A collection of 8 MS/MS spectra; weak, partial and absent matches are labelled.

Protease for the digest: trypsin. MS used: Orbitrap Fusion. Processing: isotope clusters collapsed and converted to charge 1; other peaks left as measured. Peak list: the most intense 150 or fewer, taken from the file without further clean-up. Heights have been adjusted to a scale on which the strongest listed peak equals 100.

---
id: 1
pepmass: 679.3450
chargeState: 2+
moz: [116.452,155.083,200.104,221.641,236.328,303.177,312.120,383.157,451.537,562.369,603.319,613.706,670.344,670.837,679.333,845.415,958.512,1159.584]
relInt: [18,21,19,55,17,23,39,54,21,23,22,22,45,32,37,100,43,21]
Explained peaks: 303.177 [y2 +QR] | 603.319 [y5 +GDK] | 845.415 [y7 +NQ] | 958.512 [y8 +L] | 200.104 [b2 +QA] | 312.120 [b3-NH3] | 383.157 [b4-NH3] | 670.344 [prec-H2O++] | 670.837 [prec-NH3++]
Leading candidate: QAEALNQGDKQR (90%)
Precursor mass error: +0.6 ppm
Intensity explained: 62%
Bond coverage: 5 of 11
Residues the ladder does not order: Q1-A2, E3-A4, N6-Q7, G8-K10, Q11-R12

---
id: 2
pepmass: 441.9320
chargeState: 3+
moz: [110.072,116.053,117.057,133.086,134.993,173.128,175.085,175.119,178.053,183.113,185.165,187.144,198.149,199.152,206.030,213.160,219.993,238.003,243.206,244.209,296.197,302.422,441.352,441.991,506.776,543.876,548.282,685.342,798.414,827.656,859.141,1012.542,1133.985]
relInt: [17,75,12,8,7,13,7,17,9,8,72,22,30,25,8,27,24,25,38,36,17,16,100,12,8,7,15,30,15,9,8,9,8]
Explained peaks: 175.119 [y1 +R] | 548.282 [y4 +EMI] | 685.342 [y5 +H] | 798.414 [y6 +L] | 1012.542 [y8 +TL] | 506.776 [y8++] | 213.160 [b2 +VL] | 185.165 [a2] | 110.072 [imm. H]
Leading candidate: VLVTLLHEMIR (99%)
Precursor mass error: -0.2 ppm
Intensity explained: 29%
Bond coverage: 6 of 10
Residues the ladder does not order: V1-L2, T4-L5, E8-I10

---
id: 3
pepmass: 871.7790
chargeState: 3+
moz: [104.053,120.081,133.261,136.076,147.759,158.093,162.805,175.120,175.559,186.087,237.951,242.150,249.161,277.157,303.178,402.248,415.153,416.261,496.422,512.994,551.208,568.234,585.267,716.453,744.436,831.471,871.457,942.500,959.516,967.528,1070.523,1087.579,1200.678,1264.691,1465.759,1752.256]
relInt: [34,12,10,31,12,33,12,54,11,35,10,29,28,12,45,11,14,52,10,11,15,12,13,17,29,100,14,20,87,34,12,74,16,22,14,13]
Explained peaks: 175.120 [y1 +R] | 303.178 [y2 +Q] | 416.261 [y3 +L] | 744.436 [y6 +TNI] | 831.471 [y7 +S] | 959.516 [y8 +Q] | 1087.579 [y9 +Q] | 1200.678 [y10 +L] | 186.087 [b2 +NA] | 415.153 [b4 +ND] | 585.267 [b6 +GI] | 942.500 [y8-NH3] | 568.234 [b6-NH3] | 158.093 [a2] | 242.150 [int LQ]
Leading candidate: NANDGISLAQTAEGALQQSTNILQR (90%)
Precursor mass error: -0.1 ppm
Intensity explained: 64%
Bond coverage: 11 of 24
Residues the ladder does not order: N1-A2, N3-D4, G5-I6, S7-A15, T20-I22

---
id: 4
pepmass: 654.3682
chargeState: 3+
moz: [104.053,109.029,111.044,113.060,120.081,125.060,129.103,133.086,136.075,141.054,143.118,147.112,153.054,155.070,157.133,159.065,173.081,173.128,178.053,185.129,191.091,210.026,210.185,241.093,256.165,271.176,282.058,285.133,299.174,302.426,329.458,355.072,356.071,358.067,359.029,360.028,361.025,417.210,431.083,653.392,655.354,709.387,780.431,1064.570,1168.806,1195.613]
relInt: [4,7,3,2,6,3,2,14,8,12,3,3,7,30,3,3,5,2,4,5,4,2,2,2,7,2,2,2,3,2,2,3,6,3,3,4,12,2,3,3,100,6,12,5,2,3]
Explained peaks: 147.112 [y1 +K] | 709.387 [y6] | 780.431 [y7 +A] | 1064.570 [y11] | 1195.613 [y12 +M] | 185.129 [b2 +LA] | 256.165 [b3 +A] | 129.103 [y1-H2O] | 157.133 [a2] | 104.053 [imm. M] | 136.075 [imm. Y]
Leading candidate: LAAVLGAGIMGGGIAYQSALK (90%)
Precursor mass error: +0.6 ppm
Intensity explained: 18%
Bond coverage: 7 of 20
Residues the ladder does not order: L1-A2, V4-I9, G11-I14, Y16-L20

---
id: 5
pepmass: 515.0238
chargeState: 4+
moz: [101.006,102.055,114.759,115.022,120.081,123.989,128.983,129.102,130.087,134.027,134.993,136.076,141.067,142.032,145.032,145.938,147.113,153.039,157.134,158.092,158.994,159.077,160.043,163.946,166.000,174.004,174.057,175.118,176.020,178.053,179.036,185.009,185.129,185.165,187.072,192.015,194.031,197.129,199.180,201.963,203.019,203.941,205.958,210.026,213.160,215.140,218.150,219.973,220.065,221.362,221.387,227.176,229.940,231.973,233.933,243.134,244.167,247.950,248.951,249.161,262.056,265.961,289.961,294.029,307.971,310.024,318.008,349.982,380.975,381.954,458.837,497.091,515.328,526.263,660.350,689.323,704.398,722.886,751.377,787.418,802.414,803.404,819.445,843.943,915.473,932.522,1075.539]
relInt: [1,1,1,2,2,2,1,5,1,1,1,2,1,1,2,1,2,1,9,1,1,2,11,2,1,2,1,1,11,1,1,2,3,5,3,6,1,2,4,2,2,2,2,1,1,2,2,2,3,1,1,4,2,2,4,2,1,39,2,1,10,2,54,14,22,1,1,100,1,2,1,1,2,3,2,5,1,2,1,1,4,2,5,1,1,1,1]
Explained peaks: 147.113 [y1 +K] | 218.150 [y2 +A] | 660.350 [y6] | 722.886 [y14++] | 843.943 [y16++ +LE] | 185.129 [b2 +AL] | 129.102 [y1-H2O] | 130.087 [y1-NH3] | 157.134 [a2] | 102.055 [imm. E]
Leading candidate: ALGELEAAVKGDDKAEIEAK (90%)
Precursor mass error: -1.3 ppm
Intensity explained: 6%
Bond coverage: 6 of 19
Residues the ladder does not order: A1-L2, G3-E4, L5-E6, A7-K14, A15-E18

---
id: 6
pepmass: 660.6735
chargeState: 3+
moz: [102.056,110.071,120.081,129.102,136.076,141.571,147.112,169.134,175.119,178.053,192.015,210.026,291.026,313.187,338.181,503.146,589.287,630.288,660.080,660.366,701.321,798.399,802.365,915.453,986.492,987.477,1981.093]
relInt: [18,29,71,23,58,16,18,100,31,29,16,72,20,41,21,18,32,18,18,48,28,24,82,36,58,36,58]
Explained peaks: 175.119 [y1 +R] | 338.181 [y2 +Y] | 630.288 [y4 +YE] | 701.321 [y5 +A] | 802.365 [y6 +T] | 915.453 [y7 +L] | 986.492 [y8 +A] | 313.187 [b3 +QAL] | 798.399 [b7] | 102.056 [imm. E] | 136.076 [imm. Y]
Leading candidate: QALVEEQPVALTAYEYR (99%)
Precursor mass error: -0.7 ppm
Intensity explained: 41%
Bond coverage: 9 of 16
Residues the ladder does not order: Q1-L3, V4-Q7, P8-V9, Y14-E15

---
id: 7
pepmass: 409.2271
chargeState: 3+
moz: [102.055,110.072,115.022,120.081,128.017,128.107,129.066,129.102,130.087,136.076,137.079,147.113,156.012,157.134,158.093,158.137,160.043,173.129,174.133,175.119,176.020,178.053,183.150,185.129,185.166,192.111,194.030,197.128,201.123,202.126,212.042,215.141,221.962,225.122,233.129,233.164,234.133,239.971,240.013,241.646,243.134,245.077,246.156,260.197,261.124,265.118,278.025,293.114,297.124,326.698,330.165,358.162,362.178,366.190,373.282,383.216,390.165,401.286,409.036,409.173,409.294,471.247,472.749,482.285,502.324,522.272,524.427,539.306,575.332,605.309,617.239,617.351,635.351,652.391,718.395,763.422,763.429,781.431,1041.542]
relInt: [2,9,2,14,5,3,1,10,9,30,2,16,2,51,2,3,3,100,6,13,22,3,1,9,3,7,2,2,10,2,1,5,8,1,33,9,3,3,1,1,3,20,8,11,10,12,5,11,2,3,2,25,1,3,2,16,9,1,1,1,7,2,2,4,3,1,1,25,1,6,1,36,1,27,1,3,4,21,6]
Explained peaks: 175.119 [y1 +R] | 246.156 [y2 +A] | 383.216 [y3 +H] | 192.111 [y3++] | 482.285 [y4 +V] | 241.646 [y4++] | 539.306 [y5 +G] | 652.391 [y6 +L] | 326.698 [y6++] | 781.431 [y7 +E] | 472.749 [y8++ +Y] | 1041.542 [y9 +P] | 185.129 [b2 +AL] | 158.093 [y1-NH3] | 366.190 [y3-NH3] | 233.129 [y4-NH3++] | 763.422 [y7-H2O] | 157.134 [a2] | 215.141 [int EL-CO] | 225.122 [int EL-H2O] | 243.134 [int EL] | 261.124 [int PY] | 265.118 [int YE-CO] | 293.114 [int YE] | 390.165 [int PYE] | 102.055 [imm. E] | 110.072 [imm. H] | 136.076 [imm. Y] | 137.079 [imm. Y isotope] | 158.137 [a2 isotope]
Leading candidate: ALPYELGVHAR (99%)
Precursor mass error: -1.7 ppm
Intensity explained: 47%
Bond coverage: 9 of 10
Residues the ladder does not order: A1-L2

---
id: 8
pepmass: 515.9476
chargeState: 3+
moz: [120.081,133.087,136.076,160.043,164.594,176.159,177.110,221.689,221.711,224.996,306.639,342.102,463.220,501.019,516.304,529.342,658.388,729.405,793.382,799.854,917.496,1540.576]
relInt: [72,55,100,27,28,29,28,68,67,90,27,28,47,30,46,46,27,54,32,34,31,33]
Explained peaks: 529.342 [y5] | 658.388 [y6 +E] | 463.220 [b4] | 136.076 [imm. Y]
Leading candidate: YAEVPASVAEAIVAR (60%); else other (40%)